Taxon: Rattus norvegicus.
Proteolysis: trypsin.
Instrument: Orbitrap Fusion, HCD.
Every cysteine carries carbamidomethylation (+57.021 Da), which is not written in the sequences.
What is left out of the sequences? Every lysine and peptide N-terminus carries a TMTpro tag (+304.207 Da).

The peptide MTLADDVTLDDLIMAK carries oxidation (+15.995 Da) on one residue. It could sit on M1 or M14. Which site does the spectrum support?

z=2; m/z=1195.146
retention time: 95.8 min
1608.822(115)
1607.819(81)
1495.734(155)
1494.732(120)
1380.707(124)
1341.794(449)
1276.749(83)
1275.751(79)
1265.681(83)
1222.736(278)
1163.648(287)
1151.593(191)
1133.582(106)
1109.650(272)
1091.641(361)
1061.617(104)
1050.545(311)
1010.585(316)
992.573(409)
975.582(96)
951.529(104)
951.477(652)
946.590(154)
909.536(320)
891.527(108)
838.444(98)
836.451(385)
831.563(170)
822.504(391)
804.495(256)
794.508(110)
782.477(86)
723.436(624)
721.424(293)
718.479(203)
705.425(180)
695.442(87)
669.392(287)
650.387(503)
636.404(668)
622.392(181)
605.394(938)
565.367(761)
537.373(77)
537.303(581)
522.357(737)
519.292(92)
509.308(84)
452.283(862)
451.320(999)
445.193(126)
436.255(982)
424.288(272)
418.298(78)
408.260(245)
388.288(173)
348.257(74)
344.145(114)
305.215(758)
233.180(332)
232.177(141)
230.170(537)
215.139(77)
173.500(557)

The ion evidence from b1 at 436.255, b2 at 537.303 and b6 at 951.477 matches a modified M14 and not a modification on M1. The location is M14: MTLADDVTLDDLIM[Oxidation]AK.

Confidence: very strong
Fragment ions:
451.320	y1
522.357	y2
669.392	y3
782.477	y4
1010.585	y6
436.255	b1
537.303	b2
650.387	b3
721.424	b4
836.451	b5
951.477	b6
1050.545	b7
1151.593	b8
1494.732	b11
1607.819	b12
605.394	y3-CH4SO
718.479	y4-CH4SO
831.563	y5-CH4SO
946.590	y6-CH4SO
992.573	y6-H2O
1061.617	y7-CH4SO
1275.751	y9-CH4SO
519.292	b2-H2O
1133.582	b8-H2O
408.260	a1
509.308	a2
622.392	a3
344.145	internal LDD
445.193	internal TLDD
305.215	intact tag
1276.749	y9-CH4SO isotope
1495.734	b11 isotope
1608.822	b12 isotope